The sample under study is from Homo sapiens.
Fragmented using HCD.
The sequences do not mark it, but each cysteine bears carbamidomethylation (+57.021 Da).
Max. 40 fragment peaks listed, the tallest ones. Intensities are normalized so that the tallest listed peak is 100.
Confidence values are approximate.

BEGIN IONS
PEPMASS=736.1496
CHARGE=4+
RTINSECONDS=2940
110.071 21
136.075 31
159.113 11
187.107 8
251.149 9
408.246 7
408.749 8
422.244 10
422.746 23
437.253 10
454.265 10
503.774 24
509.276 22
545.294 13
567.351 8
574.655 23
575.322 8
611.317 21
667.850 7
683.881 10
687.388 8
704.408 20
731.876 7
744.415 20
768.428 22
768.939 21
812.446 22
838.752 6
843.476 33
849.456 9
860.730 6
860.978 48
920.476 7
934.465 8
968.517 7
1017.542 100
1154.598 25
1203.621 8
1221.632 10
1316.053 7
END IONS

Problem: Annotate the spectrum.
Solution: 1017.542 = y9, 860.978 = y16^2, 843.476 = b8, 136.075 = Y immonium, 1154.598 = y10, 503.774 = b9^2, 509.276 = y9^2, 812.446 = y15^2, 768.939 = y14^2, 611.317 = b11^2, 110.071 = H immonium, 744.415 = b7, 545.294 = b10-H2O^2, 159.113 = a2, 422.244 = b8^2, 1221.632 = b11, 437.253 = b4, 683.881 = y12^2, 454.265 = internal PSGIV, 251.149 = internal LH, 849.456 = y7, 187.107 = b2, 1203.621 = b11-H2O, 687.388 = b6, 567.351 = internal PSGIVL, 968.517 = y18^2, 731.876 = b14^2

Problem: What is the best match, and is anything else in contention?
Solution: SVLHIHGVYTNPSGIVLHPAGYQNVLR, probability 0.99